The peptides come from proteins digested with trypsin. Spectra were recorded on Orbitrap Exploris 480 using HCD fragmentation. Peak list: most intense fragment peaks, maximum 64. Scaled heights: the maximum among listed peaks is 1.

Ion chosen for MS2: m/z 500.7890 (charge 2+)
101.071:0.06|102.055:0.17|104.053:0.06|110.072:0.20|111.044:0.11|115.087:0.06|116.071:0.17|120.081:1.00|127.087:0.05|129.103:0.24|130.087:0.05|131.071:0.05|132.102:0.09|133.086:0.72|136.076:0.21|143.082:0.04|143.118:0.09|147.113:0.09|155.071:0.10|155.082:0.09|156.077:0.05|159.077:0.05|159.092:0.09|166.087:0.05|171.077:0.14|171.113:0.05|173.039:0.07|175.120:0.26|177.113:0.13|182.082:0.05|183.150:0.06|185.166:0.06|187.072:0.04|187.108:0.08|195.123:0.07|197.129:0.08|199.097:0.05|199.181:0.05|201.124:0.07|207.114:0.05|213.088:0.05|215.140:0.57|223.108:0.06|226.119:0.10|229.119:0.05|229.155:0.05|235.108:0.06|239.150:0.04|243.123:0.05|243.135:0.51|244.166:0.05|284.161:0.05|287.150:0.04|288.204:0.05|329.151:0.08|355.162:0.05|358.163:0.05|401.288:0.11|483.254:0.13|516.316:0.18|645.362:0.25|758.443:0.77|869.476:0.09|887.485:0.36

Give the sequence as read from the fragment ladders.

The precursor has m/z 500.7890 and charge 2+, which gives a neutral mass of 999.563 Da.

y ladder (C-terminus first), start = water + proton (19.018):
y1 175.120: +156.102 = R
y2 288.204: +113.084 = L/I
y3 401.288: +113.084 = L/I
y4 516.316: +115.028 = D
y5 645.362: +129.046 = E
y6 758.443: +113.081 = L/I
y7 887.485: +129.042 = E
Difference between MH+ and the last y ion: 113.09 = L/I

Match = IELEDLLR, mass (calc.) = 999.560 Da. These steps cannot tell L from I.

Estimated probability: 0.99
Fragment ions: {"758.44": "y6+", "215.14": "a2+", "243.14": "b2+", "887.49": "y7+", "175.12": "y1+", "645.36": "y5+", "516.32": "y4+", "102.06": "immonium E", "401.29": "y3+", "869.48": "y7-H2O+", "358.16": "internal LED", "288.20": "y2+"}